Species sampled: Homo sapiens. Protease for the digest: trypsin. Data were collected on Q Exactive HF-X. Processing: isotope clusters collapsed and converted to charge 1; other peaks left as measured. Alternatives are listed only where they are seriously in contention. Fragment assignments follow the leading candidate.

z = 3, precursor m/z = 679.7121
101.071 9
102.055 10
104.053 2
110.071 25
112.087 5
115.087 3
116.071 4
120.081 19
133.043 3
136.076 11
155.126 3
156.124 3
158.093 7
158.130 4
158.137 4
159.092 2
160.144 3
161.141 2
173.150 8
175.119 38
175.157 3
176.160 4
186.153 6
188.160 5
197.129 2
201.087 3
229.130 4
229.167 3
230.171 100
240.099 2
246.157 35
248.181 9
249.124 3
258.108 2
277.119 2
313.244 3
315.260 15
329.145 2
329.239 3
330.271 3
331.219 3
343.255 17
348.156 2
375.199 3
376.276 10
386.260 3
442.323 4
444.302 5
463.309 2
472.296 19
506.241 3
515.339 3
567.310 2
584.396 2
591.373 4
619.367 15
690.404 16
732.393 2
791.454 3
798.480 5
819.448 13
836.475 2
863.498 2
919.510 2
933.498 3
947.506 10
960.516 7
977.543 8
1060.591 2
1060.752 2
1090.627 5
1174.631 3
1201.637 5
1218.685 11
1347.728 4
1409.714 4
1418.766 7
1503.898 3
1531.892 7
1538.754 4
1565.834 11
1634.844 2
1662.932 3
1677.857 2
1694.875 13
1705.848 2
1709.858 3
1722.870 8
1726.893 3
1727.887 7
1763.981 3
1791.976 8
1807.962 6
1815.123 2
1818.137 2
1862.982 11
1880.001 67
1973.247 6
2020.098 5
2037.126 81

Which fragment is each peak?
175.119 y1 +R, 246.157 y2 +A, 375.199 y3 +E, 506.241 y4 +M, 863.498 y5 +K[TMT6plex], 977.543 y6 +N, 1090.627 y7 +I, 1218.685 y8 +Q, 1347.728 y9 +E, 1418.766 y10 +A, 1565.834 y11 +F, 1694.875 y12 +E, 343.255 b1 +[TMT6plex]-I, 472.296 b2 +E, 619.367 b3 +F, 690.404 b4 +A, 819.448 b5 +E, 947.506 b6 +Q, 1060.591 b7 +I, 1174.631 b8 +N, 1531.892 b9 +K[TMT6plex], 1662.932 b10 +M, 1791.976 b11 +E, 158.093 y1-NH3, 229.130 y2-NH3, 960.516 y6-NH3, 1677.857 y12-NH3, 315.260 a1, 444.302 a2, 591.373 a3, 791.454 a5, 919.510 a6, 1503.898 a9, 1763.981 a11, 2037.126 prec, 329.145 internal AEQ, 348.156 internal EFA, 732.393 internal NK[TMT6plex]ME, 101.071 immonium Q, 102.055 immonium E, 104.053 immonium M, 112.087 immonium R-NH3, 120.081 immonium F, 230.171 cleaved tag

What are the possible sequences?
- [TMT6plex]-IEFAEQINK[TMT6plex]MEAR (very strong, 99%)

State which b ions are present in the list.
b1, b2, b3, b4, b5, b6, b7, b8, b9, b10 and b11.

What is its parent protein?
Pinin (PNN, Q9H307), residues 272 to 284.

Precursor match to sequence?
By calculation the m/z is 679.7116, which means an error of +0.7 ppm.